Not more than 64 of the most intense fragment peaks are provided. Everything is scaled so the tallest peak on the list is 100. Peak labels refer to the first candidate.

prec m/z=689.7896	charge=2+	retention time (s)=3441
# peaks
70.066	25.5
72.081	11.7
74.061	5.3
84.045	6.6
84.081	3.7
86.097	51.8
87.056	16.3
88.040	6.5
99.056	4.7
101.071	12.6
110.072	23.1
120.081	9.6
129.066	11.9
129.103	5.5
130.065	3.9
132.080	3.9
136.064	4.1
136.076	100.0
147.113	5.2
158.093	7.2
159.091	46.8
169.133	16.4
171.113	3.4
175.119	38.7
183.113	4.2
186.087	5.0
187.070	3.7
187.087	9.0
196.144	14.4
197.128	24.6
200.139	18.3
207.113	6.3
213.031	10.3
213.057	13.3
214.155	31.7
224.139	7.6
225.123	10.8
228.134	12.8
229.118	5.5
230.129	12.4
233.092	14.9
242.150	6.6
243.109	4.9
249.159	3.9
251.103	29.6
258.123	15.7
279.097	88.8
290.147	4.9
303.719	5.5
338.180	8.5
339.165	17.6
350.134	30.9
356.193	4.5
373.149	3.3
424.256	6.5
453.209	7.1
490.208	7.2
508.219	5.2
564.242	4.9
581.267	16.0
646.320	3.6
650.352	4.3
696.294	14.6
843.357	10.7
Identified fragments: immonium Y 136.076, b(2)+ 279.097, immonium W 159.091, y(1)+ 175.119, b(3)+ 350.134, a(2)+ 251.103, y(4)+ 581.267, internal-AW 258.123, y(5)+ 696.294, immonium Q 101.071, internal-AW-CO 230.129, y(6)+ 843.357, immonium F 120.081, y(1)-NH3+ 158.093, y(3)+ 453.209, immonium Q-NH3 84.045, immonium D 88.040, y(2)+ 290.147, y(4)-NH3+ 564.242, internal-DA 187.070, internal-DAW 373.149
Matches: {"YDAWFDQYDR": "high, 99%"}
Mods: none
Formula: C64H79N15O20
Monoisotopic mass: 1377.5626 Da
Mass error: +1.5 ppm
Bond coverage: 8 of 9
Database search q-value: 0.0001
Source protein: Deoxyadenosine/deoxycytidine kinase (Dck) (FTRO_0080260, A0A3F3H149)
Species: Fructobacillus tropaeoli
Residues the ladder does not order: Y1-D2

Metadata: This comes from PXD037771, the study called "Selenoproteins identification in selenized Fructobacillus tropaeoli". Organism of origin: Fructobacillus tropaeoli. Proteins were cut into peptides with trypsin. For these measurements the instrument was Q Exactive HF and fragmentation was done by HCD.